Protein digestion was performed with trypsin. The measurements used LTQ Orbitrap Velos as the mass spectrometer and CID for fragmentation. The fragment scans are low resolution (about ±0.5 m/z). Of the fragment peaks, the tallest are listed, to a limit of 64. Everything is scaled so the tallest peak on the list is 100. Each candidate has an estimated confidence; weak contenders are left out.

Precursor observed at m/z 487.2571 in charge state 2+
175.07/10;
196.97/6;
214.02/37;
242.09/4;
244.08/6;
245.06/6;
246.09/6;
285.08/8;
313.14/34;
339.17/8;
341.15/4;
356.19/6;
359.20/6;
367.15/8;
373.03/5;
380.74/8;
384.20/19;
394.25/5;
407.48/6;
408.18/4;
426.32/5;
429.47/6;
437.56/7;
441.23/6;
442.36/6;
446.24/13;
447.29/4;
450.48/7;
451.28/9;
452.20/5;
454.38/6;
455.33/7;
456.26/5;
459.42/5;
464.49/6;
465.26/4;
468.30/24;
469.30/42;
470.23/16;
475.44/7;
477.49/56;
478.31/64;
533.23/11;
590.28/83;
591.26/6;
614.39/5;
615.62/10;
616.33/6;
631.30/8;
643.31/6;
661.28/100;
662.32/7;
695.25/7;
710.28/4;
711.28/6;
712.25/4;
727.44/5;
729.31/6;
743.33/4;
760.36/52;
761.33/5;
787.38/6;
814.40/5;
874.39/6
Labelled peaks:
- 175.07: y1 +R
- 446.24: y4 +N(deam)GV
- 533.23: y5 +S
- 590.28: y6 +G
- 661.28: y7 +A
- 760.36: y8 +V
- 874.39: y9 +N
- 214.02: b2 +VN
- 313.14: b3 +V
- 384.20: b4 +A
- 441.23: b5 +G
- 743.33: y8-NH3
- 196.97: b2-NH3
- 367.15: b4-NH3
- 285.08: a3
- 356.19: a4
- 478.31: precursor-H2O 2+
- 447.29: y4 13C
- 591.26: y6 13C
- 662.32: y7 13C
- 761.33: y8 13C
Proposed peptide: VNVAGSN(deam)GVR
Probability correct: 95%
Other candidates: none
Precursor mass error: +0.8 ppm
Cleavages seen: 7 of 9
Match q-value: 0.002